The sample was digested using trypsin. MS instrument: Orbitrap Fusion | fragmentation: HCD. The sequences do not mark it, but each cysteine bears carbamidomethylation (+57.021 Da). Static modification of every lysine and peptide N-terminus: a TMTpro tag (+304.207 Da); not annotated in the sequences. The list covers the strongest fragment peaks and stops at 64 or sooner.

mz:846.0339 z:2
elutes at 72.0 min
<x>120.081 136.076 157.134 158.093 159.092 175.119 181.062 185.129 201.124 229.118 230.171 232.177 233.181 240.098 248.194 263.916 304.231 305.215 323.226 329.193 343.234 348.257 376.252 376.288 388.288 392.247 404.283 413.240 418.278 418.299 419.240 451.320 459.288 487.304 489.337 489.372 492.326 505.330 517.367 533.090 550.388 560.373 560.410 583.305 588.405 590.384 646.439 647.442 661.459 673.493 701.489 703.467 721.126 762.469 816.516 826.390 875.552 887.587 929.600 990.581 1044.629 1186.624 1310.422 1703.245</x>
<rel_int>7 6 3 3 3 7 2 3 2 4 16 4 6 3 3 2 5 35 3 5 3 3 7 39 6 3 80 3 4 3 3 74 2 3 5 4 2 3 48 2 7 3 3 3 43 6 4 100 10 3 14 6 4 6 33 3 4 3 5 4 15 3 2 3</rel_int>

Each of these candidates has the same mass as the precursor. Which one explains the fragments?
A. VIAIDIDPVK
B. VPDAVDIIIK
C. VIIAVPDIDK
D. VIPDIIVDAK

Pick A, VIAIDIDPVK. Matched ions (b and y): 13 for A, 2 for B, 5 for C and 3 for D.

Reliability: 0.99
Marked peaks: 451.32: y1; 550.39: y2; 647.44: y3; 762.47: y4; 875.55: y5; 990.58: y6; 404.28: b1; 517.37: b2; 588.41: b3; 701.49: b4; 816.52: b5; 929.60: b6; 1044.63: b7; 376.29: a1; 489.37: a2; 560.41: a3; 673.49: a4; 157.13: int IA-CO; 185.13: int IA; 201.12: int ID-CO; 229.12: int ID; 413.24: int IAID; 305.22: tag ion